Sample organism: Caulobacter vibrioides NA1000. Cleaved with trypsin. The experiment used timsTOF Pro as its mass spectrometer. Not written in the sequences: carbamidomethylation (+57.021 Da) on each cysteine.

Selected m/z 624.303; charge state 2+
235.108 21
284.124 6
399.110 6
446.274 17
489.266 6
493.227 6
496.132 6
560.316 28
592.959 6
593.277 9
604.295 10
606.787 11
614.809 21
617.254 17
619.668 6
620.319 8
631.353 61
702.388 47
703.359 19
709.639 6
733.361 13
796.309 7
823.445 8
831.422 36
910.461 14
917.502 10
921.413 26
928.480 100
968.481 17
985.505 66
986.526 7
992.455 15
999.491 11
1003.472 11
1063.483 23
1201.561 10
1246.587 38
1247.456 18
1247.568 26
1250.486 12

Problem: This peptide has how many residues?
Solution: It has 12 residues.

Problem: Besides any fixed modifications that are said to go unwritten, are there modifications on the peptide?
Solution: Nope.

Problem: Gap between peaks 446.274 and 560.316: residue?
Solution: The gap is 114.042, which matches asparagine (N), residue mass 114.043.

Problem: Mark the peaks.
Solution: 928.480 y9 | 985.505 y10 | 631.353 y6 | 702.388 y7 | 831.422 y8 | 560.316 y5 | 235.108 a2 | 968.481 y10-NH3 | 617.254 b6 | 446.274 y4 | 910.461 y9-H2O | 284.124 int GPE

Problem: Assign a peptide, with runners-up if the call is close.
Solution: DFGPEAANTVAR [99%]

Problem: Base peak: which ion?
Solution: The ion at m/z 928.480 is y9, corresponding to the last 9 residues (PEAANTVAR), charge 1+.

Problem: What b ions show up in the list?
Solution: b6.

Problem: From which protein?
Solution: AraC-family transcription regulator FtrA (ftrA, A0A0H3CCD4), residues 177 to 188.

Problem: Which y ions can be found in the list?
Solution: y4, y5, y6, y7, y8, y9 and y10.